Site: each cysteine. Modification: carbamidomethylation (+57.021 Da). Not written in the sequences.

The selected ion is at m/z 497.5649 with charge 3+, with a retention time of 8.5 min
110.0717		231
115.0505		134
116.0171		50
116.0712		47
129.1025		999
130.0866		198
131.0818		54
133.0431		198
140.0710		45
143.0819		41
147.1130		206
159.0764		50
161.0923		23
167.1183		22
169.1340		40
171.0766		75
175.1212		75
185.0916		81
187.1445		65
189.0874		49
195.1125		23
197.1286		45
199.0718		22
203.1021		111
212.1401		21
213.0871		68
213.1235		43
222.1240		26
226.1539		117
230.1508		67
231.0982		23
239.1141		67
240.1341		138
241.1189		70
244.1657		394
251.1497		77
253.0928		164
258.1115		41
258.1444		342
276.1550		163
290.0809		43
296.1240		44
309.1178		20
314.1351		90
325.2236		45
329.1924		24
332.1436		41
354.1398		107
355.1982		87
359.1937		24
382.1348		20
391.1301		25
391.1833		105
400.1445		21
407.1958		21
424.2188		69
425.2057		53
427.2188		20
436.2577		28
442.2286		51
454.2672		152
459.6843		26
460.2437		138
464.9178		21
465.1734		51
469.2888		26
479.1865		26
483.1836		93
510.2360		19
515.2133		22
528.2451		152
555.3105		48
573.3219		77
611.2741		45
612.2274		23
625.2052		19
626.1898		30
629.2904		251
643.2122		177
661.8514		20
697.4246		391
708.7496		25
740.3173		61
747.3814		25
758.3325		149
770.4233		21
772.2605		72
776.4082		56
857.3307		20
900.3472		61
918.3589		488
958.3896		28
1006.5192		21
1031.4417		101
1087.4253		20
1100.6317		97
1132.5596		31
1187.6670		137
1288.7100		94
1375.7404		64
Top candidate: KETTICETHDEK
Conf.: 99%
Calculated monoisotopic mass: 1489.6719 Da | Explained intensity: 53% | Bonds covered: 10 of 11 | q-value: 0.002 | Species: Apis mellifera | Cleavage: one end was not made by the enzyme | Stretches of unproven order: K1-E2
Assigned peaks:
  129.10 y1-H2O+
  918.36 y7+
  258.14 b2+
  629.29 y5+
  110.07 imm H
  147.11 y1+
  133.04 imm C(cam)
  130.09 y1-NH3+
  276.16 y2+
  528.25 y4+
  758.33 y6+
  240.13 b2-H2O+
  460.24 b4+
  354.14 int(THD)
  391.18 y3+
  1031.44 y8+
  483.18 int(ETHD)
  314.14 int(ETT-H2O)
  573.32 b5+
  241.12 b2-NH3+
  230.15 a2+
  740.32 y6-H2O+
  900.35 y7-H2O+
  442.23 b4-H2O+
  555.31 b5-H2O+
  611.27 y5-H2O+
  332.14 int(ETT)
  459.68 y7++
  391.13 int(CET)
  359.19 b3+
  382.13 int(HDE)
  510.24 y4-H2O+

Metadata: Taxon: Apis mellifera. Cleavage enzyme: trypsin. Analysis was carried out on Q Exactive.